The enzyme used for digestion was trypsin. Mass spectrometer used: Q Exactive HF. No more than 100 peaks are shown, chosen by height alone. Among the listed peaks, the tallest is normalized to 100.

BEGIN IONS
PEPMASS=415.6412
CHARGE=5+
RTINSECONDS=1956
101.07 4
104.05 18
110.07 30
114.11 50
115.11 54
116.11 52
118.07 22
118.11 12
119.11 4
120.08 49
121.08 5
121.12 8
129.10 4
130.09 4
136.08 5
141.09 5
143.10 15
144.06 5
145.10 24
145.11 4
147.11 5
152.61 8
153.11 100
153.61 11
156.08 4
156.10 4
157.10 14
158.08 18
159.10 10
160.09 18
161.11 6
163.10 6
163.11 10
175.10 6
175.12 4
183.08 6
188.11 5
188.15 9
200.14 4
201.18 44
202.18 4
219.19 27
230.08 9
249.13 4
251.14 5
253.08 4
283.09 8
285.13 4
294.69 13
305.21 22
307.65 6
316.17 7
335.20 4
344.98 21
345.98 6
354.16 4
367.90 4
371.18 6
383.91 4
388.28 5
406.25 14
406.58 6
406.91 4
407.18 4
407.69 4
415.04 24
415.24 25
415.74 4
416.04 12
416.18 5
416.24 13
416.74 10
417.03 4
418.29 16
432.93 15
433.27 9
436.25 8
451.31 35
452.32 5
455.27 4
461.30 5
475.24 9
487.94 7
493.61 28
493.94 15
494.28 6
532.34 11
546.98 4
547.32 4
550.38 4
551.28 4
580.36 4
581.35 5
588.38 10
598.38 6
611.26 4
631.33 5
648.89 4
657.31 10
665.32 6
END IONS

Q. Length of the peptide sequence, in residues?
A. Number of residues: 9.

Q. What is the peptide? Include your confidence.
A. [iTRAQ8plex]-MDNIFK[iTRAQ8plex]EHK[iTRAQ8plex], very high

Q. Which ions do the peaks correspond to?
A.
mz,ion
451.31,y1
588.38,y2
294.69,y2++
383.91,y4+++
648.89,y5++
432.93,y5+++
546.98,y8+++
436.25,b1
551.28,b2
665.32,b3
104.05,immonium M
110.07,immonium H
305.21,whole tag
114.11,reporter
115.11,reporter
116.11,reporter
118.11,reporter
119.11,reporter
121.12,reporter
433.27,y5+++ isotope
452.32,y1 isotope
547.32,y8+++ isotope

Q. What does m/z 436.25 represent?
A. mz=436.25; ion=b1; description=the first residue (M), charge 1+

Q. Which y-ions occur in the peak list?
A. y1, y2, y4, y5 and y8.

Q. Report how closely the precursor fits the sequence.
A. From the calculated m/z, 415.6435, an error of -5.4 ppm follows.

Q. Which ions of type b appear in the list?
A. b1, b2 and b3.